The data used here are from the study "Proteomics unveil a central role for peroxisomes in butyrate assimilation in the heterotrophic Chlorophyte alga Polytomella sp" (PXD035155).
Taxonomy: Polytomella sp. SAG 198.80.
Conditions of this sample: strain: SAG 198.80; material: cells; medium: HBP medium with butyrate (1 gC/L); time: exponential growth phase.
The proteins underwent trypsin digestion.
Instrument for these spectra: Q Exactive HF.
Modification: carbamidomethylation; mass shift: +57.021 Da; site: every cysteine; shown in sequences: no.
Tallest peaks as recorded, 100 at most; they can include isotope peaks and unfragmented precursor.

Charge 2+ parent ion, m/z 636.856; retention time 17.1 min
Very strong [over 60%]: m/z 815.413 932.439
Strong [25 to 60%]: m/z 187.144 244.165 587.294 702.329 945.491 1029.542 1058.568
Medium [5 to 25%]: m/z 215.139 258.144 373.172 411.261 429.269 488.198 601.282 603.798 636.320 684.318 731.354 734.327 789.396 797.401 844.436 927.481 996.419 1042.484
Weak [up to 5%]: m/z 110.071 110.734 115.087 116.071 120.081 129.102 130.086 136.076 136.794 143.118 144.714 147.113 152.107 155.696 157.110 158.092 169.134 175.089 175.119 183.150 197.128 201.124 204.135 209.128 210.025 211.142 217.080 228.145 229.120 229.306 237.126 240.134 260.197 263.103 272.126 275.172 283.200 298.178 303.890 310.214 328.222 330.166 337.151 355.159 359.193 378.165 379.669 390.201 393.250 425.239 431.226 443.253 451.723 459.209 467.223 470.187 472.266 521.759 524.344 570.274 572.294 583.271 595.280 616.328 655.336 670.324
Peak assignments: 147.11 -> y1 +K; 244.17 -> y2 +P; 359.19 -> y3 +D; 616.33 -> y5 +EK; 731.35 -> y6 +D; 844.44 -> y7 +L; 945.49 -> y8 +T; 1058.57 -> y9 +L; 215.14 -> b2 +TL; 328.22 -> b3 +L; 429.27 -> b4 +T; 1029.54 -> b9; 129.10 -> y1-H2O; 130.09 -> y1-NH3; 927.48 -> y8-H2O; 197.13 -> b2-H2O; 310.21 -> b3-H2O; 411.26 -> b4-H2O; 524.34 -> b5-H2O; 187.14 -> a2; 201.12 -> internal LD-CO; 229.12 -> internal LD; 240.13 -> internal EK-H2O; 258.14 -> internal EK; 330.17 -> internal TLD; 355.16 -> internal DEK-H2O; 373.17 -> internal DEK; 459.21 -> internal TLDE; 488.20 -> internal DEKD
Proposed peptides:
1) TLLTLDEKDPK 99%
PTMs: none
Theoretical neutral mass: 1271.6973 Da
Neutral mass: 1271.697 Da
Stretches of unproven order: T1-L2, E7-K8